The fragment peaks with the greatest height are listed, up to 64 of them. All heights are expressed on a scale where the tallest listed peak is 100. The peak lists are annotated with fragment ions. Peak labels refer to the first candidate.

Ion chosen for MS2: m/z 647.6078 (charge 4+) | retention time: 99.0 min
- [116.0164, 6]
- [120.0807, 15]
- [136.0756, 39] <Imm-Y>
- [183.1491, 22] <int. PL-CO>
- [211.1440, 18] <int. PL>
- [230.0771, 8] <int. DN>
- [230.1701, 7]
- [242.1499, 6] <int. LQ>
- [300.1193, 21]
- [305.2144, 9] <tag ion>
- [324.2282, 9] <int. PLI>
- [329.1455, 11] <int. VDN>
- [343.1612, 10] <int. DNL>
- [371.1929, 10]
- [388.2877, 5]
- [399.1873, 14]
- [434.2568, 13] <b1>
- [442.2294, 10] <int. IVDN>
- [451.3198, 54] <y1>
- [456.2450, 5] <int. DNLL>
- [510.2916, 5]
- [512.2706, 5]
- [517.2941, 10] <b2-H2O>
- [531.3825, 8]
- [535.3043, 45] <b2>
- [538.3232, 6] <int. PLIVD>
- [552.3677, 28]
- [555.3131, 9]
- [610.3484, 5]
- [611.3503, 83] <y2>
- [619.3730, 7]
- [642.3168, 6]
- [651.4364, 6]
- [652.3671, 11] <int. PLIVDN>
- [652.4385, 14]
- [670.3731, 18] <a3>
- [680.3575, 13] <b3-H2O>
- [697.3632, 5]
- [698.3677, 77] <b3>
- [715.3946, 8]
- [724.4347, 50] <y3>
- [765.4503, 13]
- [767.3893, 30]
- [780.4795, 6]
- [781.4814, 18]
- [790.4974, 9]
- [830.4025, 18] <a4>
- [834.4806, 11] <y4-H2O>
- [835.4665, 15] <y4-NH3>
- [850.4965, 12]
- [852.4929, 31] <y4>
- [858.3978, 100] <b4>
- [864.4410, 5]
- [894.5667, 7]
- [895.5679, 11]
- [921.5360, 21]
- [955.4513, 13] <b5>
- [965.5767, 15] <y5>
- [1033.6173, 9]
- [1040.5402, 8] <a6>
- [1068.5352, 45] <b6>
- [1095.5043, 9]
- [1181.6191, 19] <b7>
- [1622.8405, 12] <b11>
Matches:
- (+304.21)-ETYC(+57.02)PLIVDNLLQLC(+57.02)K(+304.21) (prob. 0.99)
Modifications: a TMTpro tag on the N-terminus, carbamidomethylation on C4, carbamidomethylation on C15 and a TMTpro tag on K16; Chemical formula: C103[13C]14H193N23[15N]4O33S2; Precursor error: -1.0 ppm; Explained intensity: 71%; Backbone bonds with an ion: 12 of 15; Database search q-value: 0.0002; Neutral mass: 2586.402 Da

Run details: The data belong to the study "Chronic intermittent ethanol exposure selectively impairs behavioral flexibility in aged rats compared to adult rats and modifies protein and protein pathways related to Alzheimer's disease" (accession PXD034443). Sample from Rattus norvegicus. Sample conditions: material: hippocampus; time: young adult (8 weeks old at start); tmt mix: ethanol gavage and water gavage rats; fraction: 10. Digested with trypsin. The instrument used was Q Exactive HF.